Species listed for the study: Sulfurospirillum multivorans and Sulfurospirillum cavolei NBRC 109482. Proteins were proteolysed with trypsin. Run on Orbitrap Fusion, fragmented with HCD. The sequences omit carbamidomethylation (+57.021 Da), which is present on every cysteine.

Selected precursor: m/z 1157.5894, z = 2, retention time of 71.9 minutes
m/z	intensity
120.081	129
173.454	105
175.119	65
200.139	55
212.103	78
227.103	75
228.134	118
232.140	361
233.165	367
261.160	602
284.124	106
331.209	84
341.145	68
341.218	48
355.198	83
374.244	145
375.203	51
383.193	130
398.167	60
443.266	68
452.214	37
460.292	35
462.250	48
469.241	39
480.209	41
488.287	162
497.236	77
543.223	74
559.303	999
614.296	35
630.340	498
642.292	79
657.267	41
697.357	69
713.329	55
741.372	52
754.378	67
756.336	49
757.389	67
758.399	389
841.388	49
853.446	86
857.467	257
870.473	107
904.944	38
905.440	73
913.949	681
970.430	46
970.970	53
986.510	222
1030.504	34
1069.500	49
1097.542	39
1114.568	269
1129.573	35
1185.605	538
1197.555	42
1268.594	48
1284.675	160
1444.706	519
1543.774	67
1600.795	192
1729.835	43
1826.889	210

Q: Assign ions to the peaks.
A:
y1+ +R: 175.119
y2+ +G: 232.140
y3+ +V: 331.209
y4+ +M: 462.250
y5+ +P: 559.303
y6+ +A: 630.340
y7+ +Q: 758.399
y8+ +V: 857.467
y9+ +E: 986.510
y10+ +Q: 1114.568
y11+ +A: 1185.605
y12+ +V: 1284.675
y13+ +C: 1444.706
y14+ +V: 1543.774
y15+ +G: 1600.795
y16+ +E: 1729.835
y17+ +P: 1826.889
y17++: 913.949
y18++ +N: 970.970
b2+ +FL: 261.160
b3+ +I: 374.244
b4+ +N: 488.287
b8+: 870.473
b9+ +C: 1030.504
b10+ +V: 1129.573
y7-NH3+: 741.372
y10-NH3+: 1097.542
y17-H2O++: 904.944
y17-NH3++: 905.440
b6-NH3+: 697.357
b7-NH3+: 754.378
b8-NH3+: 853.446
a2+: 233.165
a4+: 460.292
int IN-CO: 200.139
int NP: 212.103
int PE: 227.103
int IN: 228.134
int PEG: 284.124
int NPE: 341.145
int LIN: 341.218
int PEGV: 383.193
int NPEG: 398.167
int PEGVC: 543.223
int PEGVCV: 642.292
F immonium: 120.081

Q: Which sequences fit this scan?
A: FLINPEGVCVAQEVQAPMVGR
Assignment confidence: firm

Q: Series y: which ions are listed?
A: y1, y2, y3, y4, y5, y6, y7, y8, y9, y10, y11, y12, y13, y14, y15, y16, y17 and y18.

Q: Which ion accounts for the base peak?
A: Assignment for m/z 559.303: y5+, i.e. the last 5 residues (PMVGR), charge 1+.

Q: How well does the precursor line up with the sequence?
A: By calculation the m/z is 1157.5878, which means an error of +1.4 ppm.